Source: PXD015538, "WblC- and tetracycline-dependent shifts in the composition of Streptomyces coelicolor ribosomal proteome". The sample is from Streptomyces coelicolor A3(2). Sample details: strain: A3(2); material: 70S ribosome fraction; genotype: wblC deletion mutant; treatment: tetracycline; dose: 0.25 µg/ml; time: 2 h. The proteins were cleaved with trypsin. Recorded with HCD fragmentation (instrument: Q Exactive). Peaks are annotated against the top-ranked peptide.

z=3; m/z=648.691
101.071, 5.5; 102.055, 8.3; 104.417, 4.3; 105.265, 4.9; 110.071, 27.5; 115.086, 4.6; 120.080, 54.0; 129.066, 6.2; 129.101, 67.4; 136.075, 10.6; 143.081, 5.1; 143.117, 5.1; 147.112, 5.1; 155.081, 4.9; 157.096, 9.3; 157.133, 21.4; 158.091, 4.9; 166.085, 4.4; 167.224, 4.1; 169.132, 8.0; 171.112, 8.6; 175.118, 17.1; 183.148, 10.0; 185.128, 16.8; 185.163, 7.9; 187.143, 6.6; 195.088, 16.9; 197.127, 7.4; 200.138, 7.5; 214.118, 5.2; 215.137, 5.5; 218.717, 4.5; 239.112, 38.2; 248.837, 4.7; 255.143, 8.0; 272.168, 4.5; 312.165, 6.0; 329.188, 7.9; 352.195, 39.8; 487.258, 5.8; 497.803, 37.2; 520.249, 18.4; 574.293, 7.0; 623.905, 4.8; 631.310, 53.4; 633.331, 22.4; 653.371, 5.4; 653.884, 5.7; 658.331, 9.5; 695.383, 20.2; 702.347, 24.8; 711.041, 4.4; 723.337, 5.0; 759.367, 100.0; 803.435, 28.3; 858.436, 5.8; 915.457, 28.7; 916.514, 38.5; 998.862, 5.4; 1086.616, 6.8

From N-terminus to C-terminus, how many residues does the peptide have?
Number of residues: 22.

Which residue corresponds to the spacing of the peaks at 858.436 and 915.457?
Spacing 57.021 -> glycine (G), residue mass 57.021.

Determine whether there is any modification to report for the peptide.
No modifications to list.

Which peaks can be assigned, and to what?
175.118 [y1 +R], 272.168 [y2 +P], 329.188 [y3 +G], 487.258 [y5 +AS], 574.293 [y6 +S], 631.310 [y7 +G], 702.347 [y8 +A], 759.367 [y9 +G], 858.436 [y10 +V], 915.457 [y11 +G], 185.128 [b2 +AL], 803.435 [b9], 916.514 [b10 +I], 1086.616 [b12 +LG], 158.091 [y1-NH3], 255.143 [y2-NH3], 312.165 [y3-NH3], 157.133 [a2], 101.071 [internal GA-CO], 129.066 [internal GA], 129.101 [internal GV-CO], 143.117 [internal GI-CO], 155.081 [internal GP], 157.096 [internal GV], 171.112 [internal GI], 214.118 [internal GVG], 136.075 [imm. Y]

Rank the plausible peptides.
ALVKGGYGGILGVGAGSASGPR
How sure: 99%

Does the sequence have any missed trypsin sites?
n = 1; after K4.

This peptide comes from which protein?
Probable cytosol aminopeptidase (pepA, Q9S2Q7), residues 238 to 259.

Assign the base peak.
m/z 759.367 represents y9, namely the last 9 residues (GAGSASGPR), charge 1+.

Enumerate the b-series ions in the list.
b2, b9, b10 and b12.